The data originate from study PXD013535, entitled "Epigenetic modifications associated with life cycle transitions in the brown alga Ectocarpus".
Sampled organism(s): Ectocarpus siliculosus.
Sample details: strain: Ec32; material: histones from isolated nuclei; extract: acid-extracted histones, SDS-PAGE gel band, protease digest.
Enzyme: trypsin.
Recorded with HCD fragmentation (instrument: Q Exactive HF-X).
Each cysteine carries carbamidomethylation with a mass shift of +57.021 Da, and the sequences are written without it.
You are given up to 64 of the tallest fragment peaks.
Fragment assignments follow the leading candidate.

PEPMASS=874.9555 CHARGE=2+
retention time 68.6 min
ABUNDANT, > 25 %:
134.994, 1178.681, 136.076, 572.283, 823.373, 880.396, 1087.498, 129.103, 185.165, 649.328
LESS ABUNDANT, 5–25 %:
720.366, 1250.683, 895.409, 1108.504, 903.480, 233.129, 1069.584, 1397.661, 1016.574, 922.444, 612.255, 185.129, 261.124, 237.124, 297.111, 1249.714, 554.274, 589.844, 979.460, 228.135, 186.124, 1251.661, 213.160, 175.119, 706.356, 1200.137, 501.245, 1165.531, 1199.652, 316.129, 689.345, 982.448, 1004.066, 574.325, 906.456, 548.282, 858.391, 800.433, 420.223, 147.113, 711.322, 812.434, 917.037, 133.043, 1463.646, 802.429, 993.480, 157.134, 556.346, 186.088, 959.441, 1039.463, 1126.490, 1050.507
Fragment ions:
  147.113 y1
  574.325 y6
  689.345 y7
  802.429 y8
  903.480 y9
  1016.574 y10
  1250.683 y12
  185.129 b2
  129.103 y1-H2O
  1069.584 y11-H2O
  157.134 a2
  136.076 Imm-Y
Proposed sequence: IAEGQYALTIDAGDIAK, probability 99%
Modified residues: none | Molecular formula: C77H125N19O27 | Theoretical neutral mass: 1747.8992 Da | Error: -1.6 ppm | Backbone bonds with an ion: 8 of 16 | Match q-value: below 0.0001 | Protein's organism: Ectocarpus siliculosus